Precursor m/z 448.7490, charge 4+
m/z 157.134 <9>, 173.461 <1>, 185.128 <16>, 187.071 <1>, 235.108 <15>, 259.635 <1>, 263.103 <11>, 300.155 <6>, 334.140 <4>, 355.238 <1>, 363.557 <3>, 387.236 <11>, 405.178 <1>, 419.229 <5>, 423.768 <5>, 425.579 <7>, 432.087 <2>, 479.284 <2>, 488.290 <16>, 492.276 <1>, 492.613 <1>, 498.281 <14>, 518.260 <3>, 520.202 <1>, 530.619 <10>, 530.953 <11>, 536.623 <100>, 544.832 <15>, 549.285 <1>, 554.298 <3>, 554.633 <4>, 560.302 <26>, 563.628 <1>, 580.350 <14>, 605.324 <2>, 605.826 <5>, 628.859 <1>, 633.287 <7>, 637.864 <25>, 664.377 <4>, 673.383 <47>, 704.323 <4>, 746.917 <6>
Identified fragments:
a2: 157.134
b2: 185.128
internal AD: 187.071
internal DF-CO: 235.108
internal DF: 263.103
b3: 300.155
internal ADF: 334.140
y6²⁺: 355.238
y9³⁺: 363.557
y10³⁺: 387.236
internal ADFA: 405.178
y7²⁺: 423.768
y11³⁺: 425.579
y8-H2O²⁺: 479.284
y8²⁺: 488.290
y13³⁺: 498.281
b5: 518.260
y14³⁺: 536.623
y9²⁺: 544.832
y15³⁺: 560.302
y10²⁺: 580.350
y11-H2O²⁺: 628.859
b6: 633.287
y11²⁺: 637.864
y12-H2O²⁺: 664.377
y12²⁺: 673.383
b7: 704.323
y13²⁺: 746.917
ID: LADFADALEHPLRVPK [99%]
Elemental formula: C82H130N22O23 | Monoisotopic mass: 1790.9679 Da | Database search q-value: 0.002 | From protein: Sodium channel protein type 8 subunit alpha (Scn8a, Q9WTU3) | Protein's organism: Mus musculus | Measured neutral mass: 1790.967 Da

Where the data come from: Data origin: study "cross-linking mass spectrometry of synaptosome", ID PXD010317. The origin of the sample is Mus musculus. Digestion of the proteins employed trypsin. Fragmentation was carried out by CID, with LTQ Orbitrap Elite as the instrument.